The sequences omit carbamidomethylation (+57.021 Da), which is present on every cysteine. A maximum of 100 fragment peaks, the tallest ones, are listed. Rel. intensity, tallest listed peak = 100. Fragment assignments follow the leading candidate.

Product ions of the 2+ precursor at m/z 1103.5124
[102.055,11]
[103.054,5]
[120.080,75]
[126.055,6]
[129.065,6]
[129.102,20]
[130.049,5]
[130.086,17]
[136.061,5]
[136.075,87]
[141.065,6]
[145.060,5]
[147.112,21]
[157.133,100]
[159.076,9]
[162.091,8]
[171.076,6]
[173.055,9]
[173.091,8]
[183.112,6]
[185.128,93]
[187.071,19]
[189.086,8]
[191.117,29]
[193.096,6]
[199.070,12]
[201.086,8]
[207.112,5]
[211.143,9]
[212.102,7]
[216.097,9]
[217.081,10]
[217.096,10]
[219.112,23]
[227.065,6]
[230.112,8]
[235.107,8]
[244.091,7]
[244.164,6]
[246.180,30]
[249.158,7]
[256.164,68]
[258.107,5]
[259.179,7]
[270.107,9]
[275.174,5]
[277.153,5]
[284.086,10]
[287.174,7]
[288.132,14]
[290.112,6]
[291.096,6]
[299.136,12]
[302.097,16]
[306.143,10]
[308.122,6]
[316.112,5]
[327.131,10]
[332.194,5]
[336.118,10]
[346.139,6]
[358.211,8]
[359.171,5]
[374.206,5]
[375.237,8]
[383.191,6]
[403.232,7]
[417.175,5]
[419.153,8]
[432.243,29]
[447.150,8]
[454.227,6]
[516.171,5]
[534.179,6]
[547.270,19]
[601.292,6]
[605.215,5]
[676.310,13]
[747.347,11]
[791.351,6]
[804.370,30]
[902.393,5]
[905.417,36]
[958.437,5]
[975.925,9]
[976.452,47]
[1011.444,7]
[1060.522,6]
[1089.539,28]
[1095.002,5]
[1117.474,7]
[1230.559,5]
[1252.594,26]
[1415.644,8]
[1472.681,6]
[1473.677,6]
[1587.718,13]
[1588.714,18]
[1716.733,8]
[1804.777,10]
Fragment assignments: y1 at 147.112, y2 at 246.180, y4 at 432.243, y5 at 547.270, y6 at 676.310, y7 at 747.347, y8 at 804.370, y9 at 905.417, y10 at 976.452, y11 at 1089.539, y12 at 1252.594, y13 at 1415.644, y14 at 1472.681, y15 at 1587.718, y16 at 1716.733, y17^2 at 902.393, y18^2 at 975.925, y19^2 at 1011.444, b2 at 185.128, b3 at 256.164, b4 at 403.232, b8 at 791.351, b10 at 1117.474, b11 at 1230.559, y1-H2O at 129.102, y1-NH3 at 130.086, y10-H2O at 958.437, b6-H2O at 601.292, a2 at 157.133, a4 at 375.237, precursor-NH3^2 at 1095.002, GA internal at 129.065, TG-H2O internal at 141.065, N(+0.98)G-CO internal at 145.060, TG internal at 159.076, N(+0.98)G internal at 173.055, AT internal at 173.091, GE internal at 187.071, SE-CO internal at 189.086, AF-CO internal at 191.117, SE-H2O internal at 199.070, AE internal at 201.086, FS-CO internal at 207.112, ATG-H2O internal at 212.102, SE internal at 217.081, FS-H2O internal at 217.096, AF internal at 219.112, ATG internal at 230.112, FS internal at 235.107, YL-CO internal at 249.158, GAE internal at 258.107, YL internal at 277.153, EN(+0.98)G-H2O internal at 284.086, AFS-H2O internal at 288.132, YY-CO internal at 299.136, EN(+0.98)G internal at 302.097, AFS internal at 306.143, AED internal at 316.112, YY internal at 327.131, IAF internal at 332.194, N(+0.98)GY internal at 336.118, imm. E at 102.055, imm. F at 120.080, imm. Y at 136.075, y14 isotope at 1473.677, y15 isotope at 1588.714
Peptide: AIAFSEN(+0.98)GYYLATGAEDGEVK [confident, 98%]
Mods: deamidation on N7
Elemental formula: C98H144N22O36
Calculated mass: 2205.0114 Da
Matched intensity: 85%
Cleavages seen: 18 of 20
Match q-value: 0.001
Protein: Pre-mRNA-processing factor 19 (bma-prp-19, A0A0K0IYL2)
Protein's organism: Brugia malayi
Observed mass: 2205.010 Da

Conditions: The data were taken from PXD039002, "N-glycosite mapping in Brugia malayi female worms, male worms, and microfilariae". Species of origin: Brugia malayi. Enzymatic digestion was performed using trypsin. Tandem mass spectra were obtained on Q Exactive by means of HCD fragmentation.